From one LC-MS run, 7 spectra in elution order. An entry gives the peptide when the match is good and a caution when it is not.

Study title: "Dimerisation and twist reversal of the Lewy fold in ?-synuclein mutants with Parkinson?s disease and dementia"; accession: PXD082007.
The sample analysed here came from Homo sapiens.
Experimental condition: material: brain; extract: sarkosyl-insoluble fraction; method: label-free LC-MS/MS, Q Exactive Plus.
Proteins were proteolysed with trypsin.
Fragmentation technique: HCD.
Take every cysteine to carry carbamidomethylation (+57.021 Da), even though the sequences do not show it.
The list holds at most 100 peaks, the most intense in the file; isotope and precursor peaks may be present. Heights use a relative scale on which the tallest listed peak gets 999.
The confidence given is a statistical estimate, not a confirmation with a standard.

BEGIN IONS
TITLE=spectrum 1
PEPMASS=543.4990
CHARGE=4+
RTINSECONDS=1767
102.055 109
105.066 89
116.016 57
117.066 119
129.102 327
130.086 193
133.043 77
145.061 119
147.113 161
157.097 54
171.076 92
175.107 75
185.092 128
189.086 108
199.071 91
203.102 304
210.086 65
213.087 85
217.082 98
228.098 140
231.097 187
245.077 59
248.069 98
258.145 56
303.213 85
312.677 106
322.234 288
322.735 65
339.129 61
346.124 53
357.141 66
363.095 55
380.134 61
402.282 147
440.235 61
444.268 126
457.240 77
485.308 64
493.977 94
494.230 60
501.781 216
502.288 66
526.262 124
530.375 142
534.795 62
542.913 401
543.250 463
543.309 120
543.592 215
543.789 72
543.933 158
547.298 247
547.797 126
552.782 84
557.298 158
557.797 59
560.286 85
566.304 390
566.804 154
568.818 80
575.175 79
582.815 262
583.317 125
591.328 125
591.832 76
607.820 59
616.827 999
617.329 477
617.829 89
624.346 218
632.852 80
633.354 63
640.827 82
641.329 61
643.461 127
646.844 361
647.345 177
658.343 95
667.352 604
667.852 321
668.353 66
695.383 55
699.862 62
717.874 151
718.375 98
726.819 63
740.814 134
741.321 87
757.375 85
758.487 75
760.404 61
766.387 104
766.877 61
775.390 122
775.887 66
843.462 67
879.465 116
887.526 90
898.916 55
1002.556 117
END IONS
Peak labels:
147.11: y1+ +K
303.21: y2+ +R
402.28: y3+ +V
530.38: y4+ +K
643.46: y5+ +L
322.23: y5++
758.49: y6+ +D
887.53: y7+ +E
444.27: y7++
1002.56: y8+ +D
501.78: y8++
566.30: y9++ +E
616.83: y10++ +T
667.35: y11++ +T
717.87: y12++ +T
775.39: y13++ +N[Deamidated]
898.92: y15++ +SC
145.06: b2+ +GS
129.10: y1-H2O+
130.09: y1-NH3+
557.30: y9-H2O++
607.82: y10-H2O++
658.34: y11-H2O++
766.39: y13-H2O++
766.88: y13-NH3++
228.10: b3-H2O+
357.14: b4-H2O+
117.07: a2+
171.08: internal-ST-H2O
175.11: internal-TT-CO
185.09: internal-TT-H2O
189.09: internal-ST
199.07: internal-ES-H2O
203.10: internal-TT
213.09: internal-TE-H2O
217.08: internal-ES
231.10: internal-TE
245.08: internal-ED
248.07: internal-SC
346.12: internal-TED
363.10: internal-SCN[Deamidated]
102.06: immonium E
133.04: immonium C(cam)
322.74: y5++ isotope
557.80: y9-H2O++ isotope
566.80: y9++ isotope
617.33: y10++ isotope
617.83: y10++ 2nd isotope
667.85: y11++ isotope
668.35: y11++ 2nd isotope
718.38: y12++ isotope
775.89: y13++ isotope
Best hit: GSTESCN[Deamidated]TTTEDEDLKVRK
Assignment confidence: near certain, 99%
Monoisotopic mass: 2169.9696 Da; Cleavages seen: 15 of 18; Protein: Isoform 5 of Calcium/calmodulin-dependent protein kinase type II subunit gamma (CAMK2G, Q13555-5)

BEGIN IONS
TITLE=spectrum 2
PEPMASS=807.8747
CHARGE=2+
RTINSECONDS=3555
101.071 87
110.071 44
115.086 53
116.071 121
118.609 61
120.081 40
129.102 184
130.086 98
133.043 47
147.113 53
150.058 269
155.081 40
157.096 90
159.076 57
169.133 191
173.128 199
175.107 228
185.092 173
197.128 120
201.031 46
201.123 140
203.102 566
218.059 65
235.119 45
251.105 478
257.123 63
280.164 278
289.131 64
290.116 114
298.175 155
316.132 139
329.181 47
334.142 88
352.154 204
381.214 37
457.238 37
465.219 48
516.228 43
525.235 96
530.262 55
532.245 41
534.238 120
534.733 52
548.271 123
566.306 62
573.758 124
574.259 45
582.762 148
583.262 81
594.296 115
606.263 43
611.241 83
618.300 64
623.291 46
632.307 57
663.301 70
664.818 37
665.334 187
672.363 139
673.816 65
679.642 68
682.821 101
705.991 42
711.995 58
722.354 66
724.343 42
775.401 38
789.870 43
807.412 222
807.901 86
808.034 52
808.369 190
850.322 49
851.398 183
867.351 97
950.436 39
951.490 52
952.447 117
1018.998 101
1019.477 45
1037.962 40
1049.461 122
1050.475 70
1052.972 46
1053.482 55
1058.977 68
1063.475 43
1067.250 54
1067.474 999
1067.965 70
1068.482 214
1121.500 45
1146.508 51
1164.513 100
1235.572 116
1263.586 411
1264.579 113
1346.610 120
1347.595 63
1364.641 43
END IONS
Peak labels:
150.06: y1+ +M
251.11: y2+ +T
352.15: y3+ +T
548.27: y5+ +PV
663.30: y6+ +D
201.12: b2+ +TV
329.18: b3+ +Q
457.24: b4+ +Q
594.30: b5+ +H
665.33: b6+ +A
722.35: b7+ +G
851.40: b8+ +E
952.45: b9+ +T
1067.47: b10+ +D
534.24: b10++
1164.51: b11+ +P
582.76: b11++
1263.59: b12+ +V
632.31: b12++
1364.64: b13+ +T
682.82: b13++
334.14: y3-H2O+
530.26: y5-H2O+
1049.46: b10-H2O+
525.24: b10-H2O++
1146.51: b11-H2O+
573.76: b11-H2O++
623.29: b12-H2O++
1346.61: b13-H2O+
1347.60: b13-NH3+
673.82: b13-H2O++
724.34: b14-H2O++
173.13: a2+
566.31: a5+
169.13: internal-PV-CO
175.11: internal-TT-CO
185.09: internal-TT-H2O
197.13: internal-PV
203.10: internal-TT
257.12: internal-QQ
280.16: internal-PVT-H2O
298.18: internal-PVT
465.22: internal-QQHA
101.07: immonium Q
110.07: immonium H
574.26: b11-H2O++ isotope
583.26: b11++ isotope
1068.48: b10+ isotope
1264.58: b12+ isotope
Best hit: TVQQHAGETDPVTTM
Assignment confidence: near certain, 99%
Monoisotopic mass: 1613.7355 Da; Cleavages seen: 13 of 14; Protein: Hydroxyacylglutathione hydrolase, mitochondrial (HAGH, Q16775)

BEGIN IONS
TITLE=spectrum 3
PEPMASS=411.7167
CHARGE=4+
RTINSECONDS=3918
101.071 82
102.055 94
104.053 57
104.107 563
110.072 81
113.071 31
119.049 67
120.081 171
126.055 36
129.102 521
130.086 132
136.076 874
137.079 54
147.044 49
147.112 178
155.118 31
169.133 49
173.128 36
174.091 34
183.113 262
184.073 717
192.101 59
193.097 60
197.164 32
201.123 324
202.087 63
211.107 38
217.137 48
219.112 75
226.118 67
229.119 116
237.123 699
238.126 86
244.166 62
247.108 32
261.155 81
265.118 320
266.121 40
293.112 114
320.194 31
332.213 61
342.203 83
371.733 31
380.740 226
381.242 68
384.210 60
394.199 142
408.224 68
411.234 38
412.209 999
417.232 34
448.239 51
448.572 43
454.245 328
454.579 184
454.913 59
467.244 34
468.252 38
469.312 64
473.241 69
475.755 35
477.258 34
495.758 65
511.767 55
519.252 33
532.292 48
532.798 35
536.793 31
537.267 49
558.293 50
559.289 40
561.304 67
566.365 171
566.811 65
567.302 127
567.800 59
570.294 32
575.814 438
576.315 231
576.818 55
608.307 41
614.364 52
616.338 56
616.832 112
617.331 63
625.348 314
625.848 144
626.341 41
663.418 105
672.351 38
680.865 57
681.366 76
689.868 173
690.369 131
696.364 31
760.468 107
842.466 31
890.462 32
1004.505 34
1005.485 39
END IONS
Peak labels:
147.11: y1+ +K
261.16: y2+ +N
408.22: y3+ +F
537.27: y4+ +E
475.76: y7++ +REK
532.29: y8++ +L
575.81: y9++ +S
384.21: y9+++
625.35: y10++ +V
417.23: y10+++
689.87: y11++ +E
265.12: b2+ +TY
129.10: y1-H2O+
130.09: y1-NH3+
519.25: y4-H2O+
467.24: y7-NH3++
566.81: y9-H2O++
567.30: y9-NH3++
616.34: y10-H2O++
616.83: y10-NH3++
680.87: y11-H2O++
247.11: b2-H2O+
237.12: a2+
173.13: internal-SL-CO
183.11: internal-SL-H2O
201.12: internal-SL
211.11: internal-EV-H2O
229.12: internal-EV
293.11: internal-YE
102.06: immonium E
120.08: immonium F
136.08: immonium Y
137.08: immonium Y isotope
238.13: a2+ isotope
266.12: b2+ isotope
532.80: y8++ isotope
567.80: y9-NH3++ isotope
576.32: y9++ isotope
576.82: y9++ 2nd isotope
617.33: y10-NH3++ isotope
625.85: y10++ isotope
681.37: y11-H2O++ isotope
690.37: y11++ isotope
Best hit: TYEVSLREKEFNK selected as M+1
Assignment confidence: near certain, 99%
Monoisotopic mass: 1641.8362 Da; Cleavages seen: 9 of 12; Protein: DNA damage-binding protein 1 (DDB1, Q16531)

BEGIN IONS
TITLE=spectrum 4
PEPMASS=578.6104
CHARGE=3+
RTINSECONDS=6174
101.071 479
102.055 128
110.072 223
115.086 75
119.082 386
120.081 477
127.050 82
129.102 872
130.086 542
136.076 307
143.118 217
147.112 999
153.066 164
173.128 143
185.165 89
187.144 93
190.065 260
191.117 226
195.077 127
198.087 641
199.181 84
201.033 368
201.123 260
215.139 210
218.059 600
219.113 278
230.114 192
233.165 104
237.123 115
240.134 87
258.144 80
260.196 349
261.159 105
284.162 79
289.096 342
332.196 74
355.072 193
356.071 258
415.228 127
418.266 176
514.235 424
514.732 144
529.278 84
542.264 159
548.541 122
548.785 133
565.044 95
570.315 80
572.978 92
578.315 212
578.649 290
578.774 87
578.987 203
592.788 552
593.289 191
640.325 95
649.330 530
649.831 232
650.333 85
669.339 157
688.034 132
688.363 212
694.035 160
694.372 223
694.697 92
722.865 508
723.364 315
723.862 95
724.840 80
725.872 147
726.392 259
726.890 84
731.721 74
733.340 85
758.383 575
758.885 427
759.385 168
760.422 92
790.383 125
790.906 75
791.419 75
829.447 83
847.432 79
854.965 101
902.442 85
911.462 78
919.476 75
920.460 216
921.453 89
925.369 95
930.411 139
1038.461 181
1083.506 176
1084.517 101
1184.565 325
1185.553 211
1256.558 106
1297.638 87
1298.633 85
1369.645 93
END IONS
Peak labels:
147.11: y1+ +K
260.20: y2+ +L
418.27: y4+ +SA
760.42: y7+ +ARD
920.46: y8+ +C
542.26: y9++ +Y
1184.57: y10+ +T
592.79: y10++
649.33: y11++ +L
722.87: y12++ +F
758.38: y13++ +A
218.06: b2+ +GC
289.10: b3+ +A
129.10: y1-H2O+
130.09: y1-NH3+
201.12: y4-NH3++
258.14: y5-H2O++
902.44: y8-H2O+
640.33: y11-H2O++
190.07: a2+
187.14: internal-LT-CO
191.12: internal-AF-CO
215.14: internal-LT
219.11: internal-AF
233.17: internal-FL-CO
261.16: internal-FL
332.20: internal-AFL
120.08: immonium F
136.08: immonium Y
593.29: y10++ isotope
649.83: y11++ isotope
650.33: y11++ 2nd isotope
723.36: y12++ isotope
723.86: y12++ 2nd isotope
758.89: y13++ isotope
759.39: y13++ 2nd isotope
Best hit: GCAFLTYCARDSALK selected as M+1
Assignment confidence: very likely, 95%
Monoisotopic mass: 1731.8073 Da; Cleavages seen: 10 of 14

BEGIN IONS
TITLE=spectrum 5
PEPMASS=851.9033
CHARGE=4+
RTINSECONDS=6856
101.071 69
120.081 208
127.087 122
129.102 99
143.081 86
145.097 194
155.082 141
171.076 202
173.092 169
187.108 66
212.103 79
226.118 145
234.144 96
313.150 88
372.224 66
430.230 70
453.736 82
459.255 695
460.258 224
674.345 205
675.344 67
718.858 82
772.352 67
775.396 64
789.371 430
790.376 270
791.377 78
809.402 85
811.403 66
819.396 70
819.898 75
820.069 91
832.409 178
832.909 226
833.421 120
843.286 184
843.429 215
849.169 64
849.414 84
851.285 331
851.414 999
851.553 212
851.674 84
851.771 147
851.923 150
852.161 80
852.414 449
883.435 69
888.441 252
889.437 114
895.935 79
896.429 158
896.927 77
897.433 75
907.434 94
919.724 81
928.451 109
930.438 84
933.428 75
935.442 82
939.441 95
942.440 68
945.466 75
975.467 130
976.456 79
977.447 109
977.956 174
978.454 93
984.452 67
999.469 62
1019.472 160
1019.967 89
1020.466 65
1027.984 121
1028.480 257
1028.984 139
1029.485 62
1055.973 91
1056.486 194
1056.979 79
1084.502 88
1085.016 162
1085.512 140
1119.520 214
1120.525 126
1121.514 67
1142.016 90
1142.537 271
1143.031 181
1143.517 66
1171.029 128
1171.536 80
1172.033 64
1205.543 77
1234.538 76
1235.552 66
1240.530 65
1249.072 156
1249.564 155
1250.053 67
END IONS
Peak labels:
674.35: y7+
933.43: y18++
129.10: y1-H2O+
101.07: immonium Q
120.08: immonium F
675.34: y7+ isotope
Best hit: VNYGQSTDINAFVGAVSLSCSDSGLWAVEGGNK selected as M+2
Assignment confidence: toss-up, 40%

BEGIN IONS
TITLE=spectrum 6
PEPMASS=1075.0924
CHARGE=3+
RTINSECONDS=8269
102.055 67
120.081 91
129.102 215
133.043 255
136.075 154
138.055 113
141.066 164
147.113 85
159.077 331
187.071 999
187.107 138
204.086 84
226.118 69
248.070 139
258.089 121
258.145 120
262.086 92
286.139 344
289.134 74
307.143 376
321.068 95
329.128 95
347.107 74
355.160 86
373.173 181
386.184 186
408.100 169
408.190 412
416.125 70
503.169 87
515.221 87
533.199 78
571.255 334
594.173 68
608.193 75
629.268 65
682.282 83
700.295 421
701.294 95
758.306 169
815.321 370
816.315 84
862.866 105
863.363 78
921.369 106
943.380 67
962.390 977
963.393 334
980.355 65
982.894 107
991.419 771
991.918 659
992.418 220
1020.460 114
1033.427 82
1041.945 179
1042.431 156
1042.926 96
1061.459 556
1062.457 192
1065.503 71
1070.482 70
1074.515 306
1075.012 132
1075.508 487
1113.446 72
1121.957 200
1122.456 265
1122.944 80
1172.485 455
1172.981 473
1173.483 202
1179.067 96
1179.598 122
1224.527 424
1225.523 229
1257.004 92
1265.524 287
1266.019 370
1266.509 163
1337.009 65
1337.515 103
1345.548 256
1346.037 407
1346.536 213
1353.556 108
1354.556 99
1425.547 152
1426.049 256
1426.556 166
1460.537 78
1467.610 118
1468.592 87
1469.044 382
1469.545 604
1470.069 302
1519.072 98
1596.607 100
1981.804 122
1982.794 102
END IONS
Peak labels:
147.11: y1+ +K
307.14: y2+ +C
408.19: y3+ +T
571.26: y4+ +Y
700.30: y5+ +E
815.32: y6+ +D
962.39: y7+ +F
1061.46: y8+ +V
1224.53: y9+ +Y
1353.56: y10+ +E
1467.61: y11+ +N
862.87: y13++ +KE
1981.80: y15+ +PC
991.42: y15++
1041.95: y16++ +T
1121.96: y17++ +C
1172.49: y18++ +T
1265.52: y19++ +W
1345.55: y20++ +C
1425.55: y21++ +C
1469.04: y22++ +S
187.07: b2+ +GE
286.14: b3+ +V
373.17: b4+ +S
533.20: b5+ +C
980.36: b8+ +CWT
129.10: y1-H2O+
289.13: y2-H2O+
682.28: y5-H2O+
982.89: y15-NH3++
1033.43: y16-NH3++
1257.00: y19-NH3++
1337.01: y20-NH3++
1460.54: y22-NH3++
355.16: b4-H2O+
159.08: a2+
258.15: a3+
187.11: internal-VS
248.07: internal-SC
258.09: internal-PC
262.09: internal-TC
321.07: internal-CC
386.18: internal-PCK
408.10: internal-SCC
608.19: internal-CCWT
629.27: internal-PCKEN
102.06: immonium E
120.08: immonium F
133.04: immonium C(cam)
136.08: immonium Y
701.29: y5+ isotope
863.36: y13++ isotope
963.39: y7+ isotope
991.92: y15++ isotope
992.42: y15++ 2nd isotope
1062.46: y8+ isotope
1122.46: y17++ isotope
1172.98: y18++ isotope
1173.48: y18++ 2nd isotope
1225.52: y9+ isotope
1266.02: y19++ isotope
1337.52: y20-NH3++ isotope
1354.56: y10+ isotope
1426.05: y21++ isotope
1426.56: y21++ 2nd isotope
1469.55: y22++ isotope
1982.79: y15+ isotope
Best hit: GEVSCCWTCTPCKENEYVFDEYTCK selected as M+1
Assignment confidence: near certain, 99%
Monoisotopic mass: 3221.2545 Da; Cleavages seen: 21 of 24; Protein: Metabotropic glutamate receptor 5 (GRM5, P41594)

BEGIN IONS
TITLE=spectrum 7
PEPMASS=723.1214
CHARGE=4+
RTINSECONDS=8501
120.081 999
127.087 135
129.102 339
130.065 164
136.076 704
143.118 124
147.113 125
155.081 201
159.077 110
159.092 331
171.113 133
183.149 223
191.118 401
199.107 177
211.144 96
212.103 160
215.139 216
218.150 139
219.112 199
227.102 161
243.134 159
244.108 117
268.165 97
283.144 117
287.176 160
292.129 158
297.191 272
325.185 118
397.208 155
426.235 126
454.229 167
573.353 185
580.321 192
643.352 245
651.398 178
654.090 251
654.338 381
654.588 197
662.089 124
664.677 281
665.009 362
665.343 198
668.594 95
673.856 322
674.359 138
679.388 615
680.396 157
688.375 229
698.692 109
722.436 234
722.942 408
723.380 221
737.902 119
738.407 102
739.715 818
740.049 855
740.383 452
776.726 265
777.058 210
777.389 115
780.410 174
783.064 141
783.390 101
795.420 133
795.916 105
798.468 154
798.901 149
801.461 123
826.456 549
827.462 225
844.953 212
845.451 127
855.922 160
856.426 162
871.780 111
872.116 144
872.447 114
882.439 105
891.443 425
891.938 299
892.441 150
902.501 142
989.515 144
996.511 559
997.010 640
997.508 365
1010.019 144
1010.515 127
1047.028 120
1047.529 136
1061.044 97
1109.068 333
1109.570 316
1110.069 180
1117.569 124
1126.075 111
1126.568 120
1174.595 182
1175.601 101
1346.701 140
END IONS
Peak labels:
147.11: y1+ +K
573.35: y6+
287.18: y6++
688.38: y7+ +D
801.46: y8+ +I
902.50: y9+ +T
1346.70: y13+
673.86: y13++
737.90: y14++ +K
795.42: y15++ +D
844.95: y16++ +V
1010.02: y19++ +GCI
1109.07: y21++ +PT
739.72: y21+++
871.78: y25+++
654.09: y25++++
219.11: b2+ +AF
855.92: b17++
129.10: y1-H2O+
191.12: a2+
212.10: internal-GPG
268.17: internal-PGL
297.19: internal-KPA
325.19: internal-GPGL
397.21: internal-PGLE
426.24: internal-KPAE
120.08: immonium F
654.34: y25++++ isotope
654.59: y25++++ 2nd isotope
674.36: y13++ isotope
738.41: y14++ isotope
740.05: y21+++ isotope
740.38: y21+++ 2nd isotope
795.92: y15++ isotope
845.45: y16++ isotope
856.43: b17++ isotope
872.12: y25+++ isotope
872.45: y25+++ 2nd isotope
1010.52: y19++ isotope
1109.57: y21++ isotope
1110.07: y21++ 2nd isotope
Best hit: AFGPGLEPTGCIVDKPAEFTIDARAAGK selected as M+1
Assignment confidence: near certain, 99%
Monoisotopic mass: 2887.4538 Da; Cleavages seen: 14 of 27; Protein: Filamin-C (FLNC, Q14315)